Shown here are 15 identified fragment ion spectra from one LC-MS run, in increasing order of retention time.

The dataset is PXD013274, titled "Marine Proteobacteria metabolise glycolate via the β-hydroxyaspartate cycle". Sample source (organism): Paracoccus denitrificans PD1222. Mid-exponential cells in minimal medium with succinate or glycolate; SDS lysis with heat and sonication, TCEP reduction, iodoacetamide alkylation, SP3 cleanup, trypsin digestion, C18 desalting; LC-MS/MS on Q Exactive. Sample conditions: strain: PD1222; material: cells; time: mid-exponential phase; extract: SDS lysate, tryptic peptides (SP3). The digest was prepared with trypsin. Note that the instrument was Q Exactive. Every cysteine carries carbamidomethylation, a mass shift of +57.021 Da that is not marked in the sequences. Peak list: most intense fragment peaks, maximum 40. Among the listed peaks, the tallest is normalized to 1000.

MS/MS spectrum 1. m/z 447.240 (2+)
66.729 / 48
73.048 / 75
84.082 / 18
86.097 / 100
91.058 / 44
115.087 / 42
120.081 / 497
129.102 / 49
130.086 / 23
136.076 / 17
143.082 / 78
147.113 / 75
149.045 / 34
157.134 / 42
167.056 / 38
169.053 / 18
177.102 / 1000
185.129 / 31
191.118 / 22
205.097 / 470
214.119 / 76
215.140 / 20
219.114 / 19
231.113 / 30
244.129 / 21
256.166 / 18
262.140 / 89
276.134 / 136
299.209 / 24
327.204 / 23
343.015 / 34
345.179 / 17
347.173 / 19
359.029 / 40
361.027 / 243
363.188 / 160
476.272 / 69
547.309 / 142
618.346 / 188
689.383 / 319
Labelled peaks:
K-NH3 immonium: 84.082
L/I immonium: 86.097
int(AA-CO): 115.087
F immonium: 120.081
y(1)-H2O: 129.102
y(1)-NH3: 130.086
int(AA): 143.082
y(1): 147.113
int(AL-CO): 157.134
a(2): 177.102
int(AL): 185.129
int(FA-CO): 191.118
b(2): 205.097
int(AAA): 214.119
int(LT): 215.140
int(FA): 219.114
y(2)-H2O: 244.129
int(AAL): 256.166
y(2): 262.140
b(3): 276.134
int(AAAL): 327.204
y(3)-H2O: 345.179
b(4): 347.173
y(3): 363.188
y(4): 476.272
y(5): 547.309
y(6): 618.346
y(7): 689.383
Peptide: GFAAALTDK (very high, 99%)
Formula: C40H64N10O13
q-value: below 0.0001
Species: Paracoccus denitrificans

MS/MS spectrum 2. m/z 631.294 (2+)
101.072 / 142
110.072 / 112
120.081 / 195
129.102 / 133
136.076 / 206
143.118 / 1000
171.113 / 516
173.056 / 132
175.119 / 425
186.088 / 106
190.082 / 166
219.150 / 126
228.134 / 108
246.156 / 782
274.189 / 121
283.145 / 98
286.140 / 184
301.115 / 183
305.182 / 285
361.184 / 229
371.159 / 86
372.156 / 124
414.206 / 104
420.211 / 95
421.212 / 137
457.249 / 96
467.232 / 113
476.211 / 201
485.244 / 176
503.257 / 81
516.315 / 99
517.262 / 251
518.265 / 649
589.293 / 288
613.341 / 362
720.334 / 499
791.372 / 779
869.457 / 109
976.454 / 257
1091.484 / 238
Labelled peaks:
Q immonium: 101.072
a(2): 143.118
b(2): 171.113
int(DG): 173.056
y(1): 175.119
int(GQ): 186.088
y(2): 246.156
b(3): 286.140
int(DGQ): 301.115
y(3): 361.184
y(4): 476.211
y(5): 589.293
y(6): 720.334
y(7): 791.372
y(9): 976.454
y(10): 1091.484
Peptide: GLDGQAMLDDAR (very high, 99%)
Formula: C50H84N16O20S
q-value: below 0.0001
Species: Paracoccus denitrificans

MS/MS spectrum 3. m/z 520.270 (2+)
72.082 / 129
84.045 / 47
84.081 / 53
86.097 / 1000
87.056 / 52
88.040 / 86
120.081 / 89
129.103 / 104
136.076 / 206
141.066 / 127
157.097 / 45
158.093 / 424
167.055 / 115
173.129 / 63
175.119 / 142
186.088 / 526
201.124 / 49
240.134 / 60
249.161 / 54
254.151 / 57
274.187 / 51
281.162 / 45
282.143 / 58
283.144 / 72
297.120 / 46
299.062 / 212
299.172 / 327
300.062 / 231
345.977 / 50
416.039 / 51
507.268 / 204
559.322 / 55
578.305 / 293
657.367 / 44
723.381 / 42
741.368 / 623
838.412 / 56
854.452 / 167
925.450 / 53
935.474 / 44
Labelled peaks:
L/I immonium: 86.097
a(1): 87.056
F immonium: 120.081
Y immonium: 136.076
a(2): 158.093
y(1): 175.119
b(2): 186.088
b(3)-H2O: 281.162
b(3)-NH3: 282.143
b(3): 299.172
y(5): 507.268
y(6): 578.305
y(7): 741.368
y(8): 854.452
Peptide: NAIYAGAFGR (very high, 99%)
Formula: C47H70N14O13
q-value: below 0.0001
Species: Paracoccus denitrificans

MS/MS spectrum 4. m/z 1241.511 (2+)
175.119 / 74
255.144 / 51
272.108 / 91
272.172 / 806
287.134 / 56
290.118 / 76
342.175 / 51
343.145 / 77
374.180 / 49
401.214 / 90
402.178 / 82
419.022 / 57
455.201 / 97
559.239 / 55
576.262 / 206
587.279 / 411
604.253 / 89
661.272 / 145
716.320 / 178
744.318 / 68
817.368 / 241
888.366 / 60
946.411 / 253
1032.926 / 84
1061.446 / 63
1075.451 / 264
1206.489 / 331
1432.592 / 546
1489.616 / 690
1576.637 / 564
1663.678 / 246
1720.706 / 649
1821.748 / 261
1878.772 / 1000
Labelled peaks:
y(1): 175.119
y(2)-NH3: 255.144
b(3)-H2O: 272.108
y(2): 272.172
b(3): 290.118
b(4)-H2O: 343.145
y(3): 401.214
int(SAGW): 402.178
a(6): 576.262
y(5): 587.279
b(6): 604.253
b(7): 661.272
y(6): 716.320
b(8)-H2O: 744.318
y(7): 817.368
b(10)-H2O: 888.366
y(8): 946.411
y(19)++: 1032.926
y(20)++: 1061.446
y(9): 1075.451
y(10): 1206.489
y(12): 1432.592
y(13): 1489.616
y(14): 1576.637
y(15): 1663.678
y(16): 1720.706
y(17): 1821.748
y(18): 1878.772
Peptide: AMSAGWGTGSSGPEMEETEGEEPR (very high, 99%)
Formula: C100H152N28O42S2
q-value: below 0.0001
Species: Paracoccus denitrificans

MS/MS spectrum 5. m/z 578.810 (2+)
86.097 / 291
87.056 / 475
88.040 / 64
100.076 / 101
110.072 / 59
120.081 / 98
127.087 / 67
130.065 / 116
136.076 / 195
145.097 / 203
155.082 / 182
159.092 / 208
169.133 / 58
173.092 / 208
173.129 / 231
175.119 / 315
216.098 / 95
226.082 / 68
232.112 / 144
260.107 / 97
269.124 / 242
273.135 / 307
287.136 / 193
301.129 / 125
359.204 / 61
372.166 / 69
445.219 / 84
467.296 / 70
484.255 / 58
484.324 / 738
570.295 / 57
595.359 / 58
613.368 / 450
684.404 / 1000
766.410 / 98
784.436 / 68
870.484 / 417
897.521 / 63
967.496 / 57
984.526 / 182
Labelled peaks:
L/I immonium: 86.097
N immonium: 87.056
a(2): 145.097
b(2)-H2O: 155.082
W immonium: 159.092
b(2): 173.092
y(1): 175.119
int(TN): 216.098
b(3)-H2O: 269.124
int(NW-CO): 273.135
b(3): 287.136
int(NW): 301.129
int(NWA): 372.166
y(4)-NH3: 467.296
y(8)-NH3++: 484.255
y(4): 484.324
precursor-NH3++: 570.295
y(5)-H2O: 595.359
y(5): 613.368
y(6): 684.404
y(7): 870.484
y(8)-NH3: 967.496
y(8): 984.526
Peptide: ATNWAEPVIR (very high, 99%)
Formula: C52H81N15O15
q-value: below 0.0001
Species: Paracoccus denitrificans

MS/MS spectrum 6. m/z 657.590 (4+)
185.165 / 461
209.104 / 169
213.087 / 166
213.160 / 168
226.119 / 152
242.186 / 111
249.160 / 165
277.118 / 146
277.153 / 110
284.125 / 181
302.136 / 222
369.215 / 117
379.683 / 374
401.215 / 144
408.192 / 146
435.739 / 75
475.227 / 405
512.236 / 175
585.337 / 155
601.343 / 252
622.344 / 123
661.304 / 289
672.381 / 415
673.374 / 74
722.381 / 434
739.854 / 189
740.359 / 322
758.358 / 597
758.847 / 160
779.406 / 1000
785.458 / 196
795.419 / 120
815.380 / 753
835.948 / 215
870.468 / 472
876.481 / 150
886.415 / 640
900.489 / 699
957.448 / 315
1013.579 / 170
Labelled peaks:
int(AGP): 226.119
b(2): 242.186
int(PSIA): 369.215
y(6)++: 379.683
y(7)++: 408.192
y(4): 475.227
b(11)++: 622.344
y(5): 661.304
b(13)++: 722.381
y(6): 758.358
b(14)++: 779.406
y(7): 815.380
b(15)++: 835.948
y(8): 886.415
y(9): 957.448
Peptide: LKQEGYRPSIAAENIAAGPWGQDR (high, 90%)
Formula: C115H179N35O36
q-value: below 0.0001
Species: Paracoccus denitrificans

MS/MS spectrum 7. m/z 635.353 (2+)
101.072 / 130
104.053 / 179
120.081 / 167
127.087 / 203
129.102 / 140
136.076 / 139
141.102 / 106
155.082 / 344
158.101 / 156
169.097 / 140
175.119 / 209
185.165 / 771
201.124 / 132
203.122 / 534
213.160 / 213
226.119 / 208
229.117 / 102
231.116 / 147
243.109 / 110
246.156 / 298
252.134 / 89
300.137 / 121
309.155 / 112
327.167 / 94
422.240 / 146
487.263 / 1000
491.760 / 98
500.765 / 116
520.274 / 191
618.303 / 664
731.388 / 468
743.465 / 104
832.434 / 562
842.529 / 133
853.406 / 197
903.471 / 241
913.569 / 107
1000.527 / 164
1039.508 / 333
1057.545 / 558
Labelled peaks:
M immonium: 104.053
int(GP-CO): 127.087
int(PA-CO): 141.102
int(GP): 155.082
int(PA): 169.097
y(1): 175.119
a(2): 185.165
b(2): 213.160
int(GPA): 226.119
y(2): 246.156
int(GPAT): 327.167
y(5): 487.263
y(10)-H2O++: 491.760
y(10)++: 500.765
y(11)-H2O++: 520.274
y(6): 618.303
y(7): 731.388
y(8): 832.434
y(9): 903.471
y(10): 1000.527
y(11): 1057.545
Peptide: LVGPATLMPSGAR (very high, 99%)
Formula: C55H96N16O16S
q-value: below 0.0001
Species: Paracoccus denitrificans

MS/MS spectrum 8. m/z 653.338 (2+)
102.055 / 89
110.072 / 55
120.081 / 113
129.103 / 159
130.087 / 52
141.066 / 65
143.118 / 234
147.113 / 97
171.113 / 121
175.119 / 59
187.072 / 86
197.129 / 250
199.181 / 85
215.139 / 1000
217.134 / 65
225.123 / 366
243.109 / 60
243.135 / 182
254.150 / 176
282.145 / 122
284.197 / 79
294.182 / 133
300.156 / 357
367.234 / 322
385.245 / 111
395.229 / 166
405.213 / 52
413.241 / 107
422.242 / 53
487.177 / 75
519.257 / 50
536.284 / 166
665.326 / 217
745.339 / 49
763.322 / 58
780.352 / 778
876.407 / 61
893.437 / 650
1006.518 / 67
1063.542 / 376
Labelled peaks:
a(1): 102.055
F immonium: 120.081
y(1)-H2O: 129.103
y(1)-NH3: 130.087
int(LG-CO): 143.118
y(1): 147.113
int(LG): 171.113
a(2): 215.139
b(2)-H2O: 225.123
int(NQ): 243.109
b(2): 243.135
b(3)-H2O: 282.145
int(LGL): 284.197
y(2): 294.182
b(3): 300.156
a(4): 385.245
b(4)-H2O: 395.229
y(3)-NH3: 405.213
b(4): 413.241
y(3): 422.242
int(DENQ): 487.177
y(4)-NH3: 519.257
y(4): 536.284
y(5): 665.326
y(6)-NH3: 763.322
y(6): 780.352
y(7)-NH3: 876.407
y(7): 893.437
y(8): 1006.518
y(9): 1063.542
Peptide: ELGLIDENQFK (very high, 99%)
Formula: C58H92N14O20
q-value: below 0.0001
Species: Paracoccus denitrificans

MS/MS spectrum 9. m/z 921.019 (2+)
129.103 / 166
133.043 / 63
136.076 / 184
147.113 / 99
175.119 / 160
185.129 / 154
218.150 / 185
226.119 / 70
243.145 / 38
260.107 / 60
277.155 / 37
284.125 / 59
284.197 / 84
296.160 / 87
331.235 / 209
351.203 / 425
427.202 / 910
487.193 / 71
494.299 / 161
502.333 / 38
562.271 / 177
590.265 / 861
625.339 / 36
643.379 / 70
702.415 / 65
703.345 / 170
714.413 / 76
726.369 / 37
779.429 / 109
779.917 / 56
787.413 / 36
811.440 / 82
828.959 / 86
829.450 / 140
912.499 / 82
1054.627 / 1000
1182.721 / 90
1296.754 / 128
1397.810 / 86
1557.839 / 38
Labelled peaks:
C(cam) immonium: 133.043
y(1): 175.119
b(2): 185.129
b(3): 284.197
y(4): 502.333
y(6): 702.415
y(14)++: 779.429
b(7): 787.413
y(15)++: 828.959
precursor-NH3++: 912.499
y(10): 1054.627
y(11): 1182.721
y(12): 1296.754
y(13): 1397.810
y(14): 1557.839
Peptide: LAVCTNKPAALAETLLR (very high, 99%)
Formula: C80H141N23O24S
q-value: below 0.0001
Species: Paracoccus denitrificans

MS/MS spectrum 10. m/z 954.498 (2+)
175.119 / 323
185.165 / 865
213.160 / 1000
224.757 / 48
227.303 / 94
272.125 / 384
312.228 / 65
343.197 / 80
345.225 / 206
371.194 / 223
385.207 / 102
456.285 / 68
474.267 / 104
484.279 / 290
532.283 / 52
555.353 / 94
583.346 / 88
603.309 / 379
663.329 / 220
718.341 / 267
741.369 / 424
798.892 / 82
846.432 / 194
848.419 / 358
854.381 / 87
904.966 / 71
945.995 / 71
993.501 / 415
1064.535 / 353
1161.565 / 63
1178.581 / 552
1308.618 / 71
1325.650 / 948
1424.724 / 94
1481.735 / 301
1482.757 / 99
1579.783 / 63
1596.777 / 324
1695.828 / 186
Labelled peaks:
y(1): 175.119
a(2): 185.165
b(2): 213.160
int(VDG): 272.125
b(3): 312.228
y(3): 345.225
int(VDGV): 371.194
int(IVDG): 385.207
a(5): 456.285
y(4): 474.267
b(5): 484.279
a(6): 555.353
b(6): 583.346
y(5): 603.309
y(11)++: 663.329
y(6): 718.341
y(13)++: 741.369
y(14)++: 798.892
y(7): 846.432
y(15)++: 848.419
y(16)++: 904.966
precursor-NH3++: 945.995
y(8): 993.501
y(9): 1064.535
y(10)-NH3: 1161.565
y(10): 1178.581
y(11)-NH3: 1308.618
y(11): 1325.650
y(12): 1424.724
y(13): 1481.735
y(14): 1596.777
y(15): 1695.828
Peptide: VIVDGVFNAFKDEEGLR (very high, 99%)
Formula: C86H134N22O27
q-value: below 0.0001
Species: Paracoccus denitrificans

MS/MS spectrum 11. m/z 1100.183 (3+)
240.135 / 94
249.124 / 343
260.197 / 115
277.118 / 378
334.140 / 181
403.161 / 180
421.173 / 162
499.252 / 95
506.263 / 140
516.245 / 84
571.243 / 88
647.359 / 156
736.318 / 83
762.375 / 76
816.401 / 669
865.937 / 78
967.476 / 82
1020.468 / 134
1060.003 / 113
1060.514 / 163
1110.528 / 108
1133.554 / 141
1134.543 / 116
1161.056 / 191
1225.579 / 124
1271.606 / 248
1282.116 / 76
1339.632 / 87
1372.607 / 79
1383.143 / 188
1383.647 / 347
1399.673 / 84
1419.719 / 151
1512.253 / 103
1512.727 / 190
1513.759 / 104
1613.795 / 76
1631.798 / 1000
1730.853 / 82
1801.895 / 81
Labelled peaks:
a(2): 249.124
y(2): 260.197
b(2): 277.118
b(3): 334.140
b(4)-H2O: 403.161
b(4): 421.173
int(PDGTK): 499.252
b(5)-H2O: 516.245
y(6): 647.359
b(7): 736.318
y(7): 762.375
y(15)++: 816.401
y(16)++: 865.937
y(9): 1020.468
y(20)++: 1060.003
y(20)++ 13C: 1060.514
y(21)++: 1110.528
y(10): 1133.554
y(22)++: 1161.056
y(23)++: 1225.579
y(24)++: 1282.116
y(25)++: 1339.632
y(26)++: 1383.143
y(26)++ 13C: 1383.647
y(13): 1419.719
y(15)-H2O: 1613.795
y(15): 1631.798
y(16): 1730.853
y(17): 1801.895
Peptide: FEGSLSDLETTGEMAVPDGTKIEEDMNAALK (very high, 99%)
Formula: C139H224N34O54S2
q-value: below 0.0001
Species: Paracoccus denitrificans

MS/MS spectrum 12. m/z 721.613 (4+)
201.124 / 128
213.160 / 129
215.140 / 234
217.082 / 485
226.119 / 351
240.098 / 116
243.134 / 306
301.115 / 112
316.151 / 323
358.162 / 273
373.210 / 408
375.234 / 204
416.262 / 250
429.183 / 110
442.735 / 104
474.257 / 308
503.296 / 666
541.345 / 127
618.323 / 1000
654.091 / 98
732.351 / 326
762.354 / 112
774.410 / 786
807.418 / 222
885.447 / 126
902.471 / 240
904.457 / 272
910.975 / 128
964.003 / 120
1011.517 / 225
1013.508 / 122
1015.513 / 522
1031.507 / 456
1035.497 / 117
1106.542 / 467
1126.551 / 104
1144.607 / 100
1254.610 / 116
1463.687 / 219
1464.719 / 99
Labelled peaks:
int(SL): 201.124
int(LE-CO): 215.140
b(2): 217.082
int(LE): 243.134
b(3): 316.151
int(LED): 358.162
y(3): 375.234
y(9)-H2O++: 442.735
y(5): 503.296
y(6): 618.323
b(13)++: 732.351
y(8): 774.410
y(9)-NH3: 885.447
y(9): 902.471
y(10)-H2O: 1013.508
y(10): 1031.507
b(9): 1035.497
b(10): 1106.542
y(11): 1144.607
b(13): 1463.687
Peptide: SEVYLKDEAALEDYLIEQGVDGASLR (high, 90%)
Formula: C126H199N31O46
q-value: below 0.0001
Species: Paracoccus denitrificans

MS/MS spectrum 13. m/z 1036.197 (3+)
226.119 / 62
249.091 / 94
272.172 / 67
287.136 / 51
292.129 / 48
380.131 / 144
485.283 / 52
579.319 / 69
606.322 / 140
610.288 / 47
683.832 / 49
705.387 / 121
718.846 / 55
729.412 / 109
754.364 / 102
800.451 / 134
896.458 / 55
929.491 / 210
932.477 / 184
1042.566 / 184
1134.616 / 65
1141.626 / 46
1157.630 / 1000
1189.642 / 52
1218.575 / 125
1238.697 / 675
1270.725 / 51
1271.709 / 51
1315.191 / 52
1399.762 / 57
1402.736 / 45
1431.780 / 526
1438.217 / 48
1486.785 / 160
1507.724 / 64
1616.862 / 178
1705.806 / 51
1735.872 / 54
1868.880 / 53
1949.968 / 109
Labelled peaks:
int(PQ): 226.119
int(SAQ): 287.136
y(12)++: 579.319
y(6): 606.322
y(7): 705.387
b(13)++: 718.846
b(14)++: 754.364
y(16)++: 800.451
y(11)-H2O: 1042.566
y(12): 1157.630
b(11): 1218.575
y(13): 1270.725
y(14): 1399.762
y(28)++: 1431.780
y(15): 1486.785
b(14): 1507.724
b(18): 1949.968
Peptide: EDVRDAFVSAQFAAISELPQGAVVGSSSLR (high, 90%)
Formula: C135H216N38O46
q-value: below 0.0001
Species: Paracoccus denitrificans
Apparently also in the isolation window: TM[Oxidation]MVDTQVRPNEVTSYPVIEAMLNVPR/3 at m/z 1036.19, with b(2) 249.091, y(2) 272.172, b(3) 380.131, y(4) 485.283, y(6) 729.412, y(8) 929.491, y(11) 1238.697

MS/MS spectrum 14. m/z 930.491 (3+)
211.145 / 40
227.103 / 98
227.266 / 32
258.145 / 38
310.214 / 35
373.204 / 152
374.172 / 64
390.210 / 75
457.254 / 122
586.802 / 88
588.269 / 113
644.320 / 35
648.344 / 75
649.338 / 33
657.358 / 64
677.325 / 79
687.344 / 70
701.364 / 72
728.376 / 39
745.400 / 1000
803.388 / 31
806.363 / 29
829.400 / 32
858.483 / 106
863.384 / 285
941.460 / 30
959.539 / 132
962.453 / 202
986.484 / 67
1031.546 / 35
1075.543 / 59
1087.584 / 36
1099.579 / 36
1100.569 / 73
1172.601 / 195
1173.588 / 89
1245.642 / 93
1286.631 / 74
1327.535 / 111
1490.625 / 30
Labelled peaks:
int(LP): 211.145
int(PE): 227.103
int(SIG): 258.145
y(7)++: 373.204
int(PEF): 374.172
int(PEFVD): 588.269
y(6): 648.344
b(6): 657.358
y(7)-NH3: 728.376
y(7): 745.400
y(8): 858.483
y(9): 959.539
y(10): 1087.584
b(10): 1100.569
y(12): 1245.642
Peptide: IAPEFVDIQSPFSIGTQTLPPGGYVR (high, 90%)
Formula: C129H197N31O38
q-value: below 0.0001
Species: Paracoccus denitrificans
Apparently also in the isolation window: GKETLDPAEWFVMNPIVGEATDGTGR/3 at m/z 930.78, with y(4) 390.210, b(6) 644.320, y(7) 677.325, y(8) 806.363, y(9) 863.384, b(9) 941.460, y(10) 962.453, y(11) 1075.543, y(13) 1286.631

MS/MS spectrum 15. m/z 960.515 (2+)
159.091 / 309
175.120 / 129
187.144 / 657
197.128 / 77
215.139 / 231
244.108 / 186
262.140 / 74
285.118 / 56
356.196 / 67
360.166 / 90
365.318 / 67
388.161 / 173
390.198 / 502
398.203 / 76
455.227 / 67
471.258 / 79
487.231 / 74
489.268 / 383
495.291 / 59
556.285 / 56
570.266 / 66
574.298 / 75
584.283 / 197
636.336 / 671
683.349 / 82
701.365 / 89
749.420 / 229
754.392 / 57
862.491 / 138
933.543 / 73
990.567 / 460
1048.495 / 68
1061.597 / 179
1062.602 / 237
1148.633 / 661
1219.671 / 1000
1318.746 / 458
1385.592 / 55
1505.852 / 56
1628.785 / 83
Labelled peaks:
W immonium: 159.091
a(2): 187.144
b(2)-H2O: 197.128
b(2): 215.139
int(GW): 244.108
y(2): 262.140
int(GSGW): 388.161
y(4): 390.198
b(5)-H2O: 398.203
y(5)-H2O: 471.258
y(5): 489.268
b(6)-H2O: 584.283
y(6): 636.336
b(7)-H2O: 683.349
b(7): 701.365
y(7): 749.420
b(8)-H2O: 754.392
y(9): 933.543
y(10): 990.567
y(11): 1061.597
y(11) 13C: 1062.602
y(12): 1148.633
y(13): 1219.671
y(14): 1318.746
Peptide: TIGSGWVASAGALIFVGADK (very high, 99%)
Formula: C88H138N22O26
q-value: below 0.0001
Species: Paracoccus denitrificans